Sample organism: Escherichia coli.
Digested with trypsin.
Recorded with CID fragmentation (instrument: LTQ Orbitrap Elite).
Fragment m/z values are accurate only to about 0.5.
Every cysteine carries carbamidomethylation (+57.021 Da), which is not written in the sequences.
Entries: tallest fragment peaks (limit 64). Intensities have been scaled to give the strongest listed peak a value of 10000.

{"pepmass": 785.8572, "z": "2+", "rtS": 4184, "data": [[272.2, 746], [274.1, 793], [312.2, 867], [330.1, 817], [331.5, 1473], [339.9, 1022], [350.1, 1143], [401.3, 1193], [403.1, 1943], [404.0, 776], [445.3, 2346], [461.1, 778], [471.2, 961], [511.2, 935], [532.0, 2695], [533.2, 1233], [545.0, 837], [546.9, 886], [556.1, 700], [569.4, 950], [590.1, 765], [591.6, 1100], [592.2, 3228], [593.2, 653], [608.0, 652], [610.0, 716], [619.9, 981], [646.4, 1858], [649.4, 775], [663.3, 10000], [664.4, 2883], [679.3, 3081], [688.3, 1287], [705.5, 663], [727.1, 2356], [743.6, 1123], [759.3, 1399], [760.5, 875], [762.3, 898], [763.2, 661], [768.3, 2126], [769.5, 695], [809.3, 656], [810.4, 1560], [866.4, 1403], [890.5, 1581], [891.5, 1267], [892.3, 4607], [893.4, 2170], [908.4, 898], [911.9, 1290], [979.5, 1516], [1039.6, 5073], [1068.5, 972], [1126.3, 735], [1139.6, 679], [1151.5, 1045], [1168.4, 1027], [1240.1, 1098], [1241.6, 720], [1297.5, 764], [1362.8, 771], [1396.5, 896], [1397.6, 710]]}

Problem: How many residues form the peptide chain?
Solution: The peptide is 14 residues long.

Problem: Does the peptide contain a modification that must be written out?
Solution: Yes, the following: oxidation on M10.

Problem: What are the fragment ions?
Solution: y4 (445.3), y5 +M(+15.99) (592.2), y6 +A (663.3), y8 +TQ (892.3), y9 +F (1039.6), y10 +E (1168.4), y11++ +E (649.4), b4 (403.1), b5 +E (532.0), b6 +F (679.3), b8 +TQ (908.4), b9 +A (979.5), b10 +M(+15.99) (1126.3), b13 +NGV (1396.5), y10-NH3 (1151.5), b7-H2O (762.3), b8-H2O (890.5), y5 M+1 (593.2), y6 M+1 (664.4), y8 M+1 (893.4), b13 M+1 (1397.6)

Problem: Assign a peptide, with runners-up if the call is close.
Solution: MAAEEFTQAM(+15.99)NGVR
Match confidence: 0.99

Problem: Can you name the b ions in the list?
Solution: b4, b5, b6, b8, b9, b10 and b13.